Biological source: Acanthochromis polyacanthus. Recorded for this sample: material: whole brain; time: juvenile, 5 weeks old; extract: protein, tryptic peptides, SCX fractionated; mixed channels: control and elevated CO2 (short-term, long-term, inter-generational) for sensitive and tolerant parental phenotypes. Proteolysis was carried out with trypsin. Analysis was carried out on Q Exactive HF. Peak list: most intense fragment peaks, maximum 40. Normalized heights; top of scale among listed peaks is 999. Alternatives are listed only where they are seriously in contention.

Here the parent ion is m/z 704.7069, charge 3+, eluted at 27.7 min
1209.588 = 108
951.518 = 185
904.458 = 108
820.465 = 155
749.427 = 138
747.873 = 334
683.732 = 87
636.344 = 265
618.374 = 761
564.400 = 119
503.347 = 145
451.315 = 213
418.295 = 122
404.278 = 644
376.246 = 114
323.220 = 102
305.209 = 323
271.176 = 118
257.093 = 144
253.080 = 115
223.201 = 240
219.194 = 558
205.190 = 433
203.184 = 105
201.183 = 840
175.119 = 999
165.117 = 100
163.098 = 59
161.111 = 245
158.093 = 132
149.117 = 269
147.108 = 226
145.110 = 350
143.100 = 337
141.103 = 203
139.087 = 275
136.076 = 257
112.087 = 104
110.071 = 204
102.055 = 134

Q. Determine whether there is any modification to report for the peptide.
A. Reportable modification: yes; an iTRAQ 8-plex tag on the N-terminus and deamidation on Q7.

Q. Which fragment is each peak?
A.
* 102.055 = Imm-E
* 112.087 = Imm-R-NH3
* 158.093 = y1-NH3
* 175.119 = y1
* 271.176 = y2-NH3
* 305.209 = whole tag
* 404.278 = b1
* 503.347 = b2
* 618.374 = b3
* 636.344 = y6
* 747.873 = y13²⁺
* 749.427 = y7
* 820.465 = y8
* 1209.588 = y11

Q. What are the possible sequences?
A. (itraq8)-VVDEREQ(deam)MAISGGFIR, 95%

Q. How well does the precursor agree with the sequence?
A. From the calculated m/z, 704.7069, an error of 0.0 ppm follows.

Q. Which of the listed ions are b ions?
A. b1, b2 and b3.

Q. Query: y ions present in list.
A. y1, y6, y7, y8, y11 and y13.

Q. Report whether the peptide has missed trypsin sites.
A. missed=1; after R5.